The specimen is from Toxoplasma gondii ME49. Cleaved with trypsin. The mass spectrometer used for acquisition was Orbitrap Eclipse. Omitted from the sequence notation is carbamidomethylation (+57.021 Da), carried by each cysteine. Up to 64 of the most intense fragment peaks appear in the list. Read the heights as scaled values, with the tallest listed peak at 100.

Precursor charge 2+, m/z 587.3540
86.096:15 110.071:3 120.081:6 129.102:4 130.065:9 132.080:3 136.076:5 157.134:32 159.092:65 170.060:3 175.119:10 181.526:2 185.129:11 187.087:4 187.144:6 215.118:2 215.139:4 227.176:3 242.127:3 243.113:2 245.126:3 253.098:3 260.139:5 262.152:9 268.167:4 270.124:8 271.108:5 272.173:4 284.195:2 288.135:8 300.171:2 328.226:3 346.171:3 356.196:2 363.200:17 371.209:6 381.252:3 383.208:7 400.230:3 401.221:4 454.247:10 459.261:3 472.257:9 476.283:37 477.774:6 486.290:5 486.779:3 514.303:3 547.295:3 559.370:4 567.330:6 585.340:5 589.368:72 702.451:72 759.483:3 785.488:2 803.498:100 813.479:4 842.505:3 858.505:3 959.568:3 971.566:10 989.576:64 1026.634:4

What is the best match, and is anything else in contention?
  ALWTLILTSR [99%]

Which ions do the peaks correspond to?
y1 = 175.119 | y2 = 262.152 | y3 = 363.200 | y4 = 476.283 | y5 = 589.368 | y6 = 702.451 | y7 = 803.498 | y8 = 989.576 | b2 = 185.129 | b3 = 371.209 | b4 = 472.257 | b5 = 585.340 | y2-NH3 = 245.126 | y3-NH3 = 346.171 | y4-NH3 = 459.261 | y7-H2O = 785.488 | y8-H2O = 971.566 | y8-H2O++ = 486.290 | y8-NH3++ = 486.779 | b4-H2O = 454.247 | b5-H2O = 567.330 | a2 = 157.134 | internal-TL-CO = 187.144 | internal-TL = 215.139 | internal-LI = 227.176 | internal-WT-CO = 260.139 | internal-WT-H2O = 270.124 | internal-WT = 288.135 | internal-LW = 300.171 | internal-TLI = 328.226 | internal-LWT-H2O = 383.208 | internal-LWT = 401.221 | internal-LWTL = 514.303 | Imm-L/I = 86.096 | Imm-W = 159.092

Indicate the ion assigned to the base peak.
m/z 803.498 represents y7, namely the last 7 residues (TLILTSR), charge 1+.

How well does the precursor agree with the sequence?
Since the calculated m/z is 587.3531, the error works out to +1.5 ppm.

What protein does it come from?
ER membrane protein complex subunit 2 (TGME49_267840, S8F224), residues 229 to 238.